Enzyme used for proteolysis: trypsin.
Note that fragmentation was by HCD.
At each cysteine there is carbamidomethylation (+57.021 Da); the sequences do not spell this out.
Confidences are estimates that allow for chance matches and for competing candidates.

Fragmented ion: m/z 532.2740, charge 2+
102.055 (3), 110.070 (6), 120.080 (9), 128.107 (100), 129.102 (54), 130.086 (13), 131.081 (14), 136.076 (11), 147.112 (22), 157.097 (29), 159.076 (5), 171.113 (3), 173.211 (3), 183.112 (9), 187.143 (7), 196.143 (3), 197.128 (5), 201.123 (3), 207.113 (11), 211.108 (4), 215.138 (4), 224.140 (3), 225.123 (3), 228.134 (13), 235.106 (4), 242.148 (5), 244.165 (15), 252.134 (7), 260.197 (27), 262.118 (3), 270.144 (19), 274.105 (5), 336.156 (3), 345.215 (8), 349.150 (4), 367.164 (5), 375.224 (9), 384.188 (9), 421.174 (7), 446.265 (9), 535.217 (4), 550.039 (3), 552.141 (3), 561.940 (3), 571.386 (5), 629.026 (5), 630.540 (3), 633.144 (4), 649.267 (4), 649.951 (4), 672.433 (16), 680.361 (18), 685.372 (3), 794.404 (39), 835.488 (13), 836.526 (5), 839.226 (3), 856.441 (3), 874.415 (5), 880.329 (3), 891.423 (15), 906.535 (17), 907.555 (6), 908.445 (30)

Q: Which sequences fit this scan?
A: (+42.01)-INNFSADIK, probability 99%

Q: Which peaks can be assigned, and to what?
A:
y1+: 147.112
y2+: 260.197
y3+: 375.224
y4+: 446.265
y6+: 680.361
y7+: 794.404
y8+: 908.445
b2+: 270.144
b3+: 384.188
y1-H2O+: 129.102
y1-NH3+: 130.086
y8-NH3+: 891.423
b2-H2O+: 252.134
b3-NH3+: 367.164
a1+: 128.107
a2+: 242.148
int(SA-CO): 131.081
int(SA): 159.076
int(FS-CO): 207.113
int(FS): 235.106
int(NF): 262.118
int(SAD): 274.105
int(NFS): 349.150
int(FSAD): 421.174
imm(F): 120.080

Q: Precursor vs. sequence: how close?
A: Error -1.1 ppm vs. calculated m/z 532.2746.

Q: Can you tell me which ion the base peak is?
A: The ion a1+ accounts for m/z 128.107: the first residue (I), charge 1+, minus CO.

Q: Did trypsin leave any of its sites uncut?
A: No, none.

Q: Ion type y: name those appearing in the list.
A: y1, y2, y3, y4, y6, y7 and y8.